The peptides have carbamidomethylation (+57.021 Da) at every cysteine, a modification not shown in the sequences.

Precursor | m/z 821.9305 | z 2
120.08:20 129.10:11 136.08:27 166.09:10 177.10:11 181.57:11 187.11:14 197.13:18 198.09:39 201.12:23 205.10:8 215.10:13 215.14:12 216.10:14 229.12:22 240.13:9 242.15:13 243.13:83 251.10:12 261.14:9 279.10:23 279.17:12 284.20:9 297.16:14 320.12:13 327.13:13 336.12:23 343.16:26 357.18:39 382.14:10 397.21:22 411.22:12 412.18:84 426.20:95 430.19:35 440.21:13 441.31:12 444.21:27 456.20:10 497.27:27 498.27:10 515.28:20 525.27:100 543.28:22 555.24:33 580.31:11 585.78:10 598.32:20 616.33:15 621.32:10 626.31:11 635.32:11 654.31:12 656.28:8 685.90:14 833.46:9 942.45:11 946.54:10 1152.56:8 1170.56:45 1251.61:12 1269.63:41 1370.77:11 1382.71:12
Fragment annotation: 261.14: y2 +EL, 515.28: b5, 616.33: b6 +T, 942.45: b9 +PND, 1170.56: b11 +ID, 585.78: b11++, 1269.63: b12 +V, 635.32: b12++, 1382.71: b13 +I, 243.13: y2-H2O, 240.13: b2-H2O, 497.27: b5-H2O, 598.32: b6-H2O, 1152.56: b11-H2O, 1251.61: b12-H2O, 626.31: b12-H2O++, 327.13: int PND, 343.16: int NDI, 440.21: int PNDI, 555.24: int PNDID, 654.31: int PNDIDV
Best match: EKSGLTPNDIDVIEL (prob. 0.90)
Mods: none
Formula: C71H119N17O27
Precursor error: +0.2 ppm
Protein: Sterol carrier protein 2 (SCP2, P22307)
Protein's organism: Homo sapiens
Order not shown by the fragments: E1-L5, P7-D9, I10-D11, E14-L15

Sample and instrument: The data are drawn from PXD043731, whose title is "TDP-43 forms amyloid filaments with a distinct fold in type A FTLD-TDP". Sample: Homo sapiens. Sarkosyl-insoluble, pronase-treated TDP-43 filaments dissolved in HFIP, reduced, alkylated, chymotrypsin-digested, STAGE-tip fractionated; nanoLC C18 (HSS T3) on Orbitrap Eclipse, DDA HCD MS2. Proteins were proteolysed with chymotrypsin. Data were collected with HCD fragmentation on Orbitrap Eclipse.